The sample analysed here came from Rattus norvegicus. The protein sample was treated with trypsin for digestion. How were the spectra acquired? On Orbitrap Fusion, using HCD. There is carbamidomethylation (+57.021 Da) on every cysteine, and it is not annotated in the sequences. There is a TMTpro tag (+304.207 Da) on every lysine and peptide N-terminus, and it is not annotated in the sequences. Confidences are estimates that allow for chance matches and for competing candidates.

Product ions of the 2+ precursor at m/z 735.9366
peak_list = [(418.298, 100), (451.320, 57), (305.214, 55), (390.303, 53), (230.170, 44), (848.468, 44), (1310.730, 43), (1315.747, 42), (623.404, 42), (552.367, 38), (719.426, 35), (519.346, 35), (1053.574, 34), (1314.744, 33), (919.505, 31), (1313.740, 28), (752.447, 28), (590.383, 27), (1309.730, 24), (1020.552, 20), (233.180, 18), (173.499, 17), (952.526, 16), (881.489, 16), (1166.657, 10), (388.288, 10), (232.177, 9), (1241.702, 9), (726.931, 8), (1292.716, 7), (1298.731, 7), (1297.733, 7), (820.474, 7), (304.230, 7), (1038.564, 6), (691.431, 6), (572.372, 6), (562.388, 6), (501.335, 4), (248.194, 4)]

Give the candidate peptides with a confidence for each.
ITAEEATK, secure

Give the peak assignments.
451.320: y(1) | 552.367: y(2) | 623.404: y(3) | 752.447: y(4) | 881.489: y(5) | 952.526: y(6) | 1053.574: y(7) | 418.298: b(1) | 519.346: b(2) | 590.383: b(3) | 719.426: b(4) | 848.468: b(5) | 919.505: b(6) | 1020.552: b(7) | 501.335: b(2)-H2O | 572.372: b(3)-H2O | 390.303: a(1) | 562.388: a(3) | 691.431: a(4) | 820.474: a(5) | 726.931: precursor-H2O 2+ | 305.214: cleaved tag

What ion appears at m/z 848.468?
The peak at m/z 848.468 comes from b(5), that is, the first 5 residues (ITAEE), charge 1+.